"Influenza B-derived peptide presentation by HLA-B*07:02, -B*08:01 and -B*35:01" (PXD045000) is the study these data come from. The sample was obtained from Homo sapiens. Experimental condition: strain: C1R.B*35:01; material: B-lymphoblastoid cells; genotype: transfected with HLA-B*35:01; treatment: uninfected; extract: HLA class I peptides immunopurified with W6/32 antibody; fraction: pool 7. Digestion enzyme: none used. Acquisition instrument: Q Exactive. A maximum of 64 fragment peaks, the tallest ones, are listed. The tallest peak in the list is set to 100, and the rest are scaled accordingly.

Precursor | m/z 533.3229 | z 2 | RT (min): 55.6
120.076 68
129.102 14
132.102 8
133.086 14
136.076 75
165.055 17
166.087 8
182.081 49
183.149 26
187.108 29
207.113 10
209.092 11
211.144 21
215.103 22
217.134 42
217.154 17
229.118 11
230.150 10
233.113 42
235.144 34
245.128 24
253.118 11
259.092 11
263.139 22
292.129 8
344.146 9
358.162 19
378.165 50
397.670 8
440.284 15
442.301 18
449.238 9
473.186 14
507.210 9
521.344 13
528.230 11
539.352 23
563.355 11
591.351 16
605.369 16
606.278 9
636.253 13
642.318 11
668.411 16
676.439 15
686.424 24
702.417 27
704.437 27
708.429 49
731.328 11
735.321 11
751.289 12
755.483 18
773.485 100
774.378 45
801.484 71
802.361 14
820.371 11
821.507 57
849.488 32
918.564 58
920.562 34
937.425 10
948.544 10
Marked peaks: imm(Y) 136.076; a2 217.134; y2 217.154; b2 245.128; internal-PLTK 440.284; internal-LTKV 442.301; internal-PLTKV 539.352; b6-H2O 668.411; b6 686.424; internal-PLTKVY 702.417; y6 708.429; y7 821.507; b7 849.488; y8 918.564
Candidate sequences:
* FPLTKVYVV 0.99
Formula: C54H84N10O12
Bond coverage: 5 of 8
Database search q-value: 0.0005
Precursor neutral mass: 1064.631 Da
Order not fixed by the main ion series: T4-V6